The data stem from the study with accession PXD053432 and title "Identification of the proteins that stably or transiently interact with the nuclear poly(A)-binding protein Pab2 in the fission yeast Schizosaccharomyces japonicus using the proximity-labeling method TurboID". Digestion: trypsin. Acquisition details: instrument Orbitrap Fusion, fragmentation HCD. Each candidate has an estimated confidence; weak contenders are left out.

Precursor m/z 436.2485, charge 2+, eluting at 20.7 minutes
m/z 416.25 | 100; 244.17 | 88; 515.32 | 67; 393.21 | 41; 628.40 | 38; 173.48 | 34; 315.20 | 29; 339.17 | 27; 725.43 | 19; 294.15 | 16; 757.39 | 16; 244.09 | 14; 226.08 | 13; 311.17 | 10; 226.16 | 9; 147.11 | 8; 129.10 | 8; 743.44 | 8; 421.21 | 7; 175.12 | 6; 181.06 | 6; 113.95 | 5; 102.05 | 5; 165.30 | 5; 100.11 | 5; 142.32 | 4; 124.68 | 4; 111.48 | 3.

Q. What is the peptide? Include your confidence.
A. ENLVTAPK 99%

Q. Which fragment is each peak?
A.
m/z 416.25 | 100 y4; 244.17 | 88 y2; 515.32 | 67 y5; 393.21 | 41 ?; 628.40 | 38 y6; 173.48 | 34 ?; 315.20 | 29 y3; 339.17 | 27 b3-H2O; 725.43 | 19 ?; 294.15 | 16 ?; 757.39 | 16 ?; 244.09 | 14 b2; 226.08 | 13 b2-H2O; 311.17 | 10 ?; 226.16 | 9 y2-H2O; 147.11 | 8 y1; 129.10 | 8 y1-H2O; 743.44 | 8 ?; 421.21 | 7 ?; 175.12 | 6 ?; 181.06 | 6 ?; 113.95 | 5 ?; 102.05 | 5 a1; 165.30 | 5 ?; 100.11 | 5 ?; 142.32 | 4 ?; 124.68 | 4 ?; 111.48 | 3 ?.

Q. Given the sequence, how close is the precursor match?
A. The m/z should be 436.2478 in theory, so the error is +1.6 ppm.

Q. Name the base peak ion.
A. The peak at m/z 416.25 belongs to y4, i.e. the last 4 residues (TAPK), charge 1+.